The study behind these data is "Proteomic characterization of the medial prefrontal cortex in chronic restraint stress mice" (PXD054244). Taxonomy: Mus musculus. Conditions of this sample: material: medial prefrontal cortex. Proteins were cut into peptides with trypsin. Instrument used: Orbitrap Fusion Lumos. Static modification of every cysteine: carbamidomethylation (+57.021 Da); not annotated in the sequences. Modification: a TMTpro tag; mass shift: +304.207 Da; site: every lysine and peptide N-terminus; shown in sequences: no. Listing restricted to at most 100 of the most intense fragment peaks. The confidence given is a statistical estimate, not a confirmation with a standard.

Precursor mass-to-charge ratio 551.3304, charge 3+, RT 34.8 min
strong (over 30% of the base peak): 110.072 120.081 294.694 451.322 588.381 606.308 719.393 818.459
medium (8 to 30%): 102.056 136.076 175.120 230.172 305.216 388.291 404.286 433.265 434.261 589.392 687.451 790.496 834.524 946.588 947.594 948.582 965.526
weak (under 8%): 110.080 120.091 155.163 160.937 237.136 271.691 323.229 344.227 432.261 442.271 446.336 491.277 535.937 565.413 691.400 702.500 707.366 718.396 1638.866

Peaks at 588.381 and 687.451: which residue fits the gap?
Measured gap 99.070 versus residue mass 99.068: a match to valine (V).

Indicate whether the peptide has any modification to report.
No modification to report.

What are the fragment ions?
102.056 = Imm-E, 110.072 = Imm-H, 120.081 = Imm-F, 237.136 = int(VH), 294.694 = y2^2, 305.216 = cleaved tag, 344.227 = y3^2, 434.261 = b1, 451.322 = y1, 491.277 = b2, 588.381 = y2, 606.308 = b3, 687.451 = y3, 691.400 = a4, 719.393 = b4, 818.459 = b5, 834.524 = y4, 965.526 = b6

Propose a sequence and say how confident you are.
EGDIVFVHK - confident, 99%

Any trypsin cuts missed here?
None.